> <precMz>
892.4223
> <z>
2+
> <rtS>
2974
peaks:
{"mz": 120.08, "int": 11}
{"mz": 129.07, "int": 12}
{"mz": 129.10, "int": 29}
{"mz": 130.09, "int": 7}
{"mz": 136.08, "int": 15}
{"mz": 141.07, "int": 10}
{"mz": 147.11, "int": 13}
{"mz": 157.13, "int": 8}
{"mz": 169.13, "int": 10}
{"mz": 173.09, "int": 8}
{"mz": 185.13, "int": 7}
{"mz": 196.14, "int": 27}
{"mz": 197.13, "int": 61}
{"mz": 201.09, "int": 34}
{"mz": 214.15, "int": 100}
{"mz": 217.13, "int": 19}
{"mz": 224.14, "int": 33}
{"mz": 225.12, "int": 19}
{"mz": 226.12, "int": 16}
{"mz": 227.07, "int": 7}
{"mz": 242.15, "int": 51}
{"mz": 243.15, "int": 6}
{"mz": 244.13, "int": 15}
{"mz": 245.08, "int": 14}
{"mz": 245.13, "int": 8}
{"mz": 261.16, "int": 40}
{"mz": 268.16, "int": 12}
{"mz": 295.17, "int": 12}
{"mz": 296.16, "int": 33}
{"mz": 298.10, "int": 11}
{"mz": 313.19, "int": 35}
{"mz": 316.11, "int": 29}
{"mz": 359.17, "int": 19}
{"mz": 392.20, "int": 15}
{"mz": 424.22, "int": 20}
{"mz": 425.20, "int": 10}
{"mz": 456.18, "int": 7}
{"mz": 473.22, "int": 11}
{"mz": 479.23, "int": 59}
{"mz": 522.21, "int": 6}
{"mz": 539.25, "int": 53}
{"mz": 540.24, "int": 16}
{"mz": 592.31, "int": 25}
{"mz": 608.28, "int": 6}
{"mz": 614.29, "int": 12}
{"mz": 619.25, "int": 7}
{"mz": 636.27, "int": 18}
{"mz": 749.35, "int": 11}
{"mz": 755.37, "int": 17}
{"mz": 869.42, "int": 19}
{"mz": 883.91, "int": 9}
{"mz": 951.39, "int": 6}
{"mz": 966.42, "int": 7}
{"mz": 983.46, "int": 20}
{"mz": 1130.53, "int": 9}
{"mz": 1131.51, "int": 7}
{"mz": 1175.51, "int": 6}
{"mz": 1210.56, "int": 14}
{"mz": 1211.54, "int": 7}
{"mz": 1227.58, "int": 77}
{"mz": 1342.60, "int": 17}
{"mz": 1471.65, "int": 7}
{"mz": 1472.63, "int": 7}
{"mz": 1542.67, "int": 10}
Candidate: QLAEDPFNNYLSMNK
Reliability: very high, 99%
PTMs: none | Precursor error: +3.0 ppm | Matched intensity: 79% | Backbone bonds with an ion: 12 of 14 | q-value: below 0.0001 | Neutral mass: 1782.830 Da | Stretches of unproven order: Q1-L2, S12-M13
Peak identities:
m/z 120.08: imm F
m/z 129.10: y(1)-H2O
m/z 130.09: y(1)-NH3
m/z 136.08: imm Y
m/z 147.11: y(1)
m/z 157.13: internal-LA-CO
m/z 173.09: internal-AE-CO
m/z 185.13: internal-LA
m/z 201.09: internal-AE
m/z 214.15: a(2)
m/z 217.13: internal-PF-CO
m/z 224.14: b(2)-H2O
m/z 225.12: b(2)-NH3
m/z 227.07: internal-ED-H2O
m/z 242.15: b(2)
m/z 244.13: y(2)-NH3
m/z 245.08: internal-ED
m/z 245.13: internal-PF
m/z 261.16: y(2)
m/z 295.17: b(3)-H2O
m/z 296.16: b(3)-NH3
m/z 298.10: internal-AED-H2O
m/z 313.19: b(3)
m/z 316.11: internal-AED
m/z 359.17: internal-PFN
m/z 424.22: b(4)-H2O
m/z 425.20: b(4)-NH3
m/z 473.22: internal-PFNN
m/z 479.23: y(4)
m/z 539.25: b(5)-H2O
m/z 592.31: y(5)
m/z 614.29: y(10)++
m/z 636.27: internal-PFNNY
m/z 755.37: y(6)
m/z 869.42: y(7)
m/z 883.91: precursor-NH3++
m/z 966.42: y(8)-NH3
m/z 983.46: y(8)
m/z 1130.53: y(9)
m/z 1210.56: y(10)-NH3
m/z 1227.58: y(10)
m/z 1342.60: y(11)
m/z 1471.65: y(12)

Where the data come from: Enzyme used for proteolysis: trypsin. Setup: Q Exactive, HCD.